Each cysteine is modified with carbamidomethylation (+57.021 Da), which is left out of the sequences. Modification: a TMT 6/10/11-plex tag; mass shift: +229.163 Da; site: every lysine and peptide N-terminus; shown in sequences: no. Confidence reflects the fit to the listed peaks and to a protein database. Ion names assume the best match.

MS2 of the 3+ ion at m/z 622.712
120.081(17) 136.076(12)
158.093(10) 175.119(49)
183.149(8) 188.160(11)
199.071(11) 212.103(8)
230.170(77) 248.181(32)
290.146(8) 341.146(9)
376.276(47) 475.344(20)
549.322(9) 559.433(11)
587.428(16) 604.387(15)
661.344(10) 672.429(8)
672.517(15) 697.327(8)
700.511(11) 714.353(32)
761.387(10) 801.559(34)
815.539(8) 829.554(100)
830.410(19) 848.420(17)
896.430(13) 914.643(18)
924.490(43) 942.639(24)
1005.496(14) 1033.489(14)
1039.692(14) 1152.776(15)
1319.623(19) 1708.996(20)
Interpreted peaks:
- y1-NH3, 158.09
- y1, 175.12
- int PN, 212.10
- whole tag, 230.17
- int PNE, 341.15
- a1, 559.43
- b1, 587.43
- a2, 672.52
- y6-NH3, 697.33
- b2, 700.51
- y6, 714.35
- a3, 801.56
- b3, 829.55
- a4, 914.64
- y8, 924.49
- b4, 942.64
- b5, 1039.69
- b6, 1152.78
Proposed peptide: KIEIPLPNEQAR (near certain, 99%)
Chemical formula: C78[13C]8H146N20[15N]2O23
Theoretical neutral mass: 1865.1140 Da
Share of listed intensity explained: 59%
Backbone bonds with an ion: 7 of 11
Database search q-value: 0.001
Measured neutral mass: 1865.114 Da
Stretches of unproven order: P7-A11

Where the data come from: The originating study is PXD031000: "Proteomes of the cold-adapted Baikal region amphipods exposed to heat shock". Sample details: organism: Eulimnogammarus verrucosus; material: whole body; mixed conditions: heat shock (24.6 °C, 24 h), control 6 °C before and after exposition, pooled reference. Protease: trypsin. Run on Q Exactive. Fragment peaks have been charge-reduced to 1+ wherever their charge could be determined.